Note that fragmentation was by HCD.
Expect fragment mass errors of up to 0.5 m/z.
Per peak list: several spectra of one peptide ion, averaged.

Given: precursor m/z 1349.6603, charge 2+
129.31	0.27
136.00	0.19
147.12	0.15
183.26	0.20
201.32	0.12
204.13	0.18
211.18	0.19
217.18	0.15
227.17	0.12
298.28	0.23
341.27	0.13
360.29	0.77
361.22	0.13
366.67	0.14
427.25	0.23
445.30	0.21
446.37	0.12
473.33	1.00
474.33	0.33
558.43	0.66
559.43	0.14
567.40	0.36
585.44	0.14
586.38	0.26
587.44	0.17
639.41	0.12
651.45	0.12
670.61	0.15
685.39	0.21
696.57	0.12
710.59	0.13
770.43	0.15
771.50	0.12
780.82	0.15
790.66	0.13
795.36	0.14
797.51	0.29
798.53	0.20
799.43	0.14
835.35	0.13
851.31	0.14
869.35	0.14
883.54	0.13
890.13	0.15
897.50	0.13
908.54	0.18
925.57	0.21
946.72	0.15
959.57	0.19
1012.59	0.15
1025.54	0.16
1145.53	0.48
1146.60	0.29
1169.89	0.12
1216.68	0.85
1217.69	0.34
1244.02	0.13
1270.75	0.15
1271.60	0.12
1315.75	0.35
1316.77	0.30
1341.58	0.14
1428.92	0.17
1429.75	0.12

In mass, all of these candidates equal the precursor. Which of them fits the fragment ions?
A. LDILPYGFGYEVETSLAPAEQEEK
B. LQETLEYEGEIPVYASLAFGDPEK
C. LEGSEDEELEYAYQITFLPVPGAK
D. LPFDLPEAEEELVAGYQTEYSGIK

D, LPFDLPEAEEELVAGYQTEYSGIK. b and y ion matches: 3 for A, 2 for B, 1 for C and 16 for D.

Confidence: firm
Ion assignments:
* 147.12 = y1+
* 567.40 = y5+
* 696.57 = y6+
* 797.51 = y7+
* 925.57 = y8+
* 1145.53 = y10+
* 1216.68 = y11+
* 1315.75 = y12+
* 1428.92 = y13+
* 211.18 = b2+
* 473.33 = b4+
* 586.38 = b5+
* 883.54 = b8+
* 1012.59 = b9+
* 1270.75 = b11+
* 183.26 = a2+
* 445.30 = a4+
* 558.43 = a5+
* 908.54 = y8-NH3+ or y16++
* 474.33 = b4+ isotope
* 1146.60 = y10+ isotope
* 1217.69 = y11+ isotope
* 1271.60 = b11+ isotope
* 1316.77 = y12+ isotope
* 1429.75 = y13+ isotope